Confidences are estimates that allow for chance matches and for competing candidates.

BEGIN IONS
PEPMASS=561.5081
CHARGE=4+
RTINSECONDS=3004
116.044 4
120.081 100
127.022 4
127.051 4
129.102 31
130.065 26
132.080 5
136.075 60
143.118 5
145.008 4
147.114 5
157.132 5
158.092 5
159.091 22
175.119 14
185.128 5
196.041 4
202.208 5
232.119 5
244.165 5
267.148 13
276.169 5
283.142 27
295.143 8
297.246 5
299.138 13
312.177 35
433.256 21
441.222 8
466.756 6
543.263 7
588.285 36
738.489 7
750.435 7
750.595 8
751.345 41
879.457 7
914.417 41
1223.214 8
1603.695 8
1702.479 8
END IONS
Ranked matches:
- KFSEWGNNAFFYYFEHR via the M+1 peak | fairly high, 90%
PTMs: none
Chemical formula: C109H136N26O27
Explained intensity: 61%
Protein match: Cholinesterase (BCHE, P06276)
What each peak is: 120.081 imm. F; 136.075 imm. Y; 158.092 y1-NH3; 159.091 imm. W; 175.119 y1; 267.148 int. FF-CO; 276.169 b2; 295.143 int. FF; 312.177 y2; 441.222 y3; 588.285 y4; 751.345 y5; 914.417 y6

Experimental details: The sample under study is from Homo sapiens. Proteolysis: trypsin. Peptide fragmentation: HCD.